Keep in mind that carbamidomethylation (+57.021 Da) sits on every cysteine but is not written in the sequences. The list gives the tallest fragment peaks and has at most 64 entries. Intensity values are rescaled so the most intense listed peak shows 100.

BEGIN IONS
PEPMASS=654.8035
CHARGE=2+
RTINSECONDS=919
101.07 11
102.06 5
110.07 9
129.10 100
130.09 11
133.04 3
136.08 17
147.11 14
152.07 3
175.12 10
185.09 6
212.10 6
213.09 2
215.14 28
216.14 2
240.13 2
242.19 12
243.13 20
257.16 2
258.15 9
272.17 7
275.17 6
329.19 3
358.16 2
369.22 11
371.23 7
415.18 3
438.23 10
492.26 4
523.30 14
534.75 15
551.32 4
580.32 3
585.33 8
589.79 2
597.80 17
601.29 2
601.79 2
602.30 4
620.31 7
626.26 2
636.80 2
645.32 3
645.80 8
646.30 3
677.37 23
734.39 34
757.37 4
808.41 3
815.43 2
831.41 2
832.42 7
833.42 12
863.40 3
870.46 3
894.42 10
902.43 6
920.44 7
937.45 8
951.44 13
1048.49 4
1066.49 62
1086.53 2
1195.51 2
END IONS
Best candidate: LEDGCGPGPGPPR
Estimated confidence: high, 99%
Chemical formula: C54H85N17O19S; Calculated mass: 1307.5928 Da; Precursor error: -0.3 ppm; Matched intensity: 33%; Organism: Homo sapiens
Interpreted peaks: {"y1 +R": 175.12, "y2 +P": 272.17, "y3 +P": 369.22, "y5 +PG": 523.30, "y6 +G": 580.32, "y7 +P": 677.37, "y8 +G": 734.39, "y9 +C": 894.42, "y10 +G": 951.44, "y12 +ED": 1195.51, "b2 +LE": 243.13, "b3 +D": 358.16, "b4 +G": 415.18, "a2": 215.14, "prec-18(2+)": 645.80, "prec-17(2+)": 646.30, "GPG internal": 212.10, "immonium E": 102.06, "immonium C(cam)": 133.04, "a2 M+1": 216.14}

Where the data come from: In terms of species, the sample is from Homo sapiens. Sample conditions: run type: fraction series; strain: MHCC97H; material: cells; health: hepatocellular carcinoma; method: Q Exactive, data-dependent LC-MS/MS; fraction: fraction 17. Acquired with HCD fragmentation.